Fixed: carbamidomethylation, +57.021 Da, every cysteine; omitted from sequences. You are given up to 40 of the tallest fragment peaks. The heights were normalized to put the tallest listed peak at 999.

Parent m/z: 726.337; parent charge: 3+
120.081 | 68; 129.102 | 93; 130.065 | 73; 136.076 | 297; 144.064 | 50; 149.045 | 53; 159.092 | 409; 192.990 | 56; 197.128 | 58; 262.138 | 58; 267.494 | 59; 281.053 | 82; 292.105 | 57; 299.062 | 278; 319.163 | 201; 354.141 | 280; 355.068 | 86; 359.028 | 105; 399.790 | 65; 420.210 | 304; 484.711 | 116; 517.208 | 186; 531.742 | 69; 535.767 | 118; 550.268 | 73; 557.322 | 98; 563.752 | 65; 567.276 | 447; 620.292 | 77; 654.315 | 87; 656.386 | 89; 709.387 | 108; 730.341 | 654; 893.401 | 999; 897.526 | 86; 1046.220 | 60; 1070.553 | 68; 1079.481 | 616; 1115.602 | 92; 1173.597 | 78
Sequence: DTHYKPENLWYYFTGDK
ID confidence: 99%
Elemental formula: C103H137N23O30
Calculated monoisotopic mass: 2175.9902 Da
Residues whose order the peaks leave open: D1-T2, K5-L9, D16-K17
Peak annotations:
120.081 | 68 = immonium F; 129.102 | 93 = y1-H2O; 130.065 | 73 = unassigned; 136.076 | 297 = immonium Y; 144.064 | 50 = unassigned; 149.045 | 53 = unassigned; 159.092 | 409 = immonium W; 192.990 | 56 = unassigned; 197.128 | 58 = unassigned; 262.138 | 58 = y2; 267.494 | 59 = unassigned; 281.053 | 82 = unassigned; 292.105 | 57 = unassigned; 299.062 | 278 = unassigned; 319.163 | 201 = y3; 354.141 | 280 = b3; 355.068 | 86 = unassigned; 359.028 | 105 = unassigned; 399.790 | 65 = unassigned; 420.210 | 304 = y4; 484.711 | 116 = b8-NH3++; 517.208 | 186 = b4; 531.742 | 69 = y8-NH3++; 535.767 | 118 = unassigned; 550.268 | 73 = unassigned; 557.322 | 98 = unassigned; 563.752 | 65 = unassigned; 567.276 | 447 = y5; 620.292 | 77 = unassigned; 654.315 | 87 = y15+++; 656.386 | 89 = unassigned; 709.387 | 108 = unassigned; 730.341 | 654 = y6; 893.401 | 999 = y7; 897.526 | 86 = unassigned; 1046.220 | 60 = unassigned; 1070.553 | 68 = unassigned; 1079.481 | 616 = y8; 1115.602 | 92 = unassigned; 1173.597 | 78 = unassigned

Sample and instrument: Organisms in this study: Spodoptera frugiperda and Trichoplusia ni. Sample details: strain: High Five; material: cells; extract: tryptic peptides, high pH reversed-phase prefractionated; method: MaxQuant Andromeda peak list, HCD FTMS. The digesting enzyme was trypsin. Peaks come from MaxQuant's processed lists, in which most multiply charged fragments are given as 1+.